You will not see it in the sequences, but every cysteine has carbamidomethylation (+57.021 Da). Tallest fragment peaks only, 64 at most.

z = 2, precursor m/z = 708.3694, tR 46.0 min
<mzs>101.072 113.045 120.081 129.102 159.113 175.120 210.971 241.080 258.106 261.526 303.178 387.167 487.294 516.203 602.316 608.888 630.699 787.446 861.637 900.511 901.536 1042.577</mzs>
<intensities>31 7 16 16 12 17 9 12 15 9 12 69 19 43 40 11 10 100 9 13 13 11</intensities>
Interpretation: [Gln->pyro-Glu]-QFQELGKDALQR
How sure: 0.99
PTMs: cyclisation to pyroglutamate on the N-terminus
Elemental formula: C62H98N18O20
Error: +2.7 ppm
Matched intensity: 76%
Bonds covered: 7 of 11
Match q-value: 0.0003
Residues whose order the peaks leave open: Q1-Q3, G6-K7, A9-L10
Interpreted peaks: 101.07: imm Q | 120.08: imm F | 175.12: y1 | 258.11: internal QE | 303.18: y2 | 387.17: b3 | 487.29: y4 | 516.20: b4 | 602.32: y5 | 787.45: y7 | 900.51: y8

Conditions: The sample was obtained from Rattus norvegicus. Recorded for this sample: treatment: vehicle (DMSO); dose: 0 µM (1% DMSO); time: 24 h. The peptides result from digestion with trypsin. Acquisition was done on Q Exactive.